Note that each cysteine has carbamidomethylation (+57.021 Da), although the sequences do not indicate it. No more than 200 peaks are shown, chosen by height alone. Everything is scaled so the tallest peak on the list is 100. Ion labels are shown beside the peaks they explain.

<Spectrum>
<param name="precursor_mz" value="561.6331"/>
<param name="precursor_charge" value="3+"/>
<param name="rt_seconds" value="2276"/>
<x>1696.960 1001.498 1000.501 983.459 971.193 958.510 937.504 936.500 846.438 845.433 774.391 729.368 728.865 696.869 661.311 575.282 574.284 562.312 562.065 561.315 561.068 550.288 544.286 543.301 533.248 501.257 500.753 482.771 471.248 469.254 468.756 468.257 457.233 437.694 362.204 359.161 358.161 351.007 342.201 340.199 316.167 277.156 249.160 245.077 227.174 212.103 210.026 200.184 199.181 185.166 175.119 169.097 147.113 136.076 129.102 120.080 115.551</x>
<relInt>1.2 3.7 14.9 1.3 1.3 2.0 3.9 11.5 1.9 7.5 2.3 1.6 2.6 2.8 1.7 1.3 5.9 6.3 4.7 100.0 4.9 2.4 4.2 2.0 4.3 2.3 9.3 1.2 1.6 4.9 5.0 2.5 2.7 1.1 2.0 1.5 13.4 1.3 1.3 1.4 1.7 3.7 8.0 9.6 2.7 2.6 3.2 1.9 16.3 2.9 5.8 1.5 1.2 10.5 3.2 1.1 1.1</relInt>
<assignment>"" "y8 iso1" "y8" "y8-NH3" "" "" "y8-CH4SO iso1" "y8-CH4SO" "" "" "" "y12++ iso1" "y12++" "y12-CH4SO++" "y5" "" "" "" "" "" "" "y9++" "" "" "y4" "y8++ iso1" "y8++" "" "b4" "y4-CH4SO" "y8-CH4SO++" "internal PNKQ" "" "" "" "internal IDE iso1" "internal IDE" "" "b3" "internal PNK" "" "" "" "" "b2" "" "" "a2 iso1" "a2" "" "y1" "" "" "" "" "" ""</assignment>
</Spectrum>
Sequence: LIDELVPNKQPNM(ox)R, confident
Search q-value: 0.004; Observed mass: 1681.877 Da; Residues whose order the peaks leave open: P7-K9, P11-M13

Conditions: Protease used: trypsin. Setup: Q Exactive, HCD.